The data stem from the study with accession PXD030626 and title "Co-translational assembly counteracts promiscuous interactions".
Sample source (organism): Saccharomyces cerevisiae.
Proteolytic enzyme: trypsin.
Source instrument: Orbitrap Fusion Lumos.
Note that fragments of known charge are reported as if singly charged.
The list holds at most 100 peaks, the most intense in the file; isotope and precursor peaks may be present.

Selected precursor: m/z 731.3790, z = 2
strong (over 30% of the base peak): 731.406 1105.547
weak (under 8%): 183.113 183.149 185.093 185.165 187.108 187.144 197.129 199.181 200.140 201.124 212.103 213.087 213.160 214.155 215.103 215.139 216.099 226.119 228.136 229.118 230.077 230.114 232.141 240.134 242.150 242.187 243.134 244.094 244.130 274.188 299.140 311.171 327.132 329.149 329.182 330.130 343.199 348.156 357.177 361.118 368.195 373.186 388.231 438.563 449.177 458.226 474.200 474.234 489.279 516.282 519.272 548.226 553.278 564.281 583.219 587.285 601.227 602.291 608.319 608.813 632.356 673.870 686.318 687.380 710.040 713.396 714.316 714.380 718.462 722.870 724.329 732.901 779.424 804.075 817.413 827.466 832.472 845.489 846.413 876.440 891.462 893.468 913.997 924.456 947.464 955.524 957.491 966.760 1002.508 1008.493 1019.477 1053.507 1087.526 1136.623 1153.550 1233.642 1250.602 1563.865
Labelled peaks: y10+ (1105.55) | y11+ (1233.64) | y8+ (893.47) | a2+ (201.12) | y9+ (1008.49) | y10++ (553.28) | y5+ (519.27) | y6+ (632.36) | y11-NH3++ (608.81) | y7+ (779.42) | y4+ (388.23) | b2+ (229.12) | internal IK (242.19) | y12++ (673.87) | internal PDN (327.13) | internal PDNF (474.20) | internal PD (213.09) | internal PDNFL (587.29) | y8-NH3+ (876.44) | internal PD-CO (185.09) | internal DN (230.08) | y2+ (232.14) | precursor-NH3++ (722.87) | y11-H2O++ (608.32)
Proposed sequence: DIKPDNFLMGVGR
Confidence: secure
Competing matches: none close
Molecular formula: C64H104N18O19S; Precursor mass error: -0.8 ppm; Bond coverage: 10 of 12; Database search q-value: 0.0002; Precursor neutral mass: 1460.743 Da